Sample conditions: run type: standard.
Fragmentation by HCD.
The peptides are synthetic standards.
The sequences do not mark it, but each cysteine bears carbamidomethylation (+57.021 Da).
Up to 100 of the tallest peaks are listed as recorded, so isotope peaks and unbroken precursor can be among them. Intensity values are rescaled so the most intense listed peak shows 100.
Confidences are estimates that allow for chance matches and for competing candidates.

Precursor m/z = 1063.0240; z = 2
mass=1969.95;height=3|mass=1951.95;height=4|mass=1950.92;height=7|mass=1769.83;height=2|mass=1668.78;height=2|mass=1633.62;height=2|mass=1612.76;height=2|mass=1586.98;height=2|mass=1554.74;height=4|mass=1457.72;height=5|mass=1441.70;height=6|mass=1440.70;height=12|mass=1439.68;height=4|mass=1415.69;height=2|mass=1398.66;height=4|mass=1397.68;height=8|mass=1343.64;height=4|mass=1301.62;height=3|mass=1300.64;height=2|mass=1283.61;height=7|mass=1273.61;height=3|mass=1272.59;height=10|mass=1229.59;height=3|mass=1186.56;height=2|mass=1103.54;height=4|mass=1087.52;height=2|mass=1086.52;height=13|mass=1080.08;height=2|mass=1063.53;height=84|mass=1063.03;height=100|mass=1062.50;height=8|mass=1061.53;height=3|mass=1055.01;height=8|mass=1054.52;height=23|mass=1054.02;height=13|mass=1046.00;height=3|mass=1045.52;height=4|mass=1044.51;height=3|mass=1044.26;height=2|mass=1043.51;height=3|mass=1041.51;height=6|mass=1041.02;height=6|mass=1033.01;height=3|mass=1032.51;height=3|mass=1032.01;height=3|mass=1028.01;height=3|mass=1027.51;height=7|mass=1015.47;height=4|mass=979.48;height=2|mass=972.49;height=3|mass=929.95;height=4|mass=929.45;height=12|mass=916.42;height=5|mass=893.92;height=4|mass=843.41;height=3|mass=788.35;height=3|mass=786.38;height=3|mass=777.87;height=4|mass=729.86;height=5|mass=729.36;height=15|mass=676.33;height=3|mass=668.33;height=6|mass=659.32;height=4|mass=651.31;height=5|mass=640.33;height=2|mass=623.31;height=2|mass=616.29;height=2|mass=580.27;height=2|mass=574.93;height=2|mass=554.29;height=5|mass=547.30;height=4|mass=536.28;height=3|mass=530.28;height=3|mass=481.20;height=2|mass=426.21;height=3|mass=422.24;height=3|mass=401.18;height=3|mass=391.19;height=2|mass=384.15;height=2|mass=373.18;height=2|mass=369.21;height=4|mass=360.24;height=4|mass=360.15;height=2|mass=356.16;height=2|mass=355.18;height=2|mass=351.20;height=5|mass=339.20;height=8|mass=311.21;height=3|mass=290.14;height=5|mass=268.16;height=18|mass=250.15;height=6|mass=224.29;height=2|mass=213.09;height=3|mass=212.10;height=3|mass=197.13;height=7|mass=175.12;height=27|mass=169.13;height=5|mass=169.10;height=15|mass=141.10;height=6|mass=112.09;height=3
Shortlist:
* APVATNNPAWAVQEETRDR, 99%
Modified residues: none; Molecular formula: C90H141N29O31; Share of listed intensity explained: 79%; Bonds covered: 12 of 18; Observed mass: 2124.033 Da; Order taken from the database: P8-W10, A11-E14, T16-R17
Fragment ions:
1063.03 prec^2
1063.53 prec^2 isotope
175.12 y1
1054.52 prec-NH3^2
268.16 b3
729.36 y12^2
169.10 b2
1054.02 prec-H2O^2
1086.52 y9-NH3
1440.70 y12-NH3
929.45 y16^2
1272.59 y10-NH3
1055.01 prec-NH3^2 isotope
339.20 b4
197.13 int(PV)
1027.51 y18^2
1950.92 b18
668.33 b7
141.10 a2
1441.70 y12-NH3 isotope
250.15 b3-H2O
1457.72 y12
729.86 y12^2 isotope
916.42 y7-NH3
290.14 y2
169.13 int(PV-CO)
554.29 b6
651.31 b7-NH3
1554.74 y13-NH3
547.30 y4
1439.68 y12-H2O
1015.47 y8-NH3
777.87 y13-NH3^2
929.95 y16^2 isotope
893.92 y15^2
1103.54 y9
659.32 y5-NH3
1343.64 y11-NH3
786.38 y13^2
401.18 int(ATNN)
112.09 imm. R-NH3
536.28 b6-H2O
676.33 y5
422.24 b5-H2O
843.41 y14^2
1028.01 y18^2 isotope
426.21 int(PAWA)
311.21 a4
530.28 y4-NH3
212.10 int(NP)
788.35 y6-NH3
355.18 int(PAW)
1087.52 y9-NH3 isotope
1668.78 y14-NH3
373.18 int(TRD)
1769.83 y15-NH3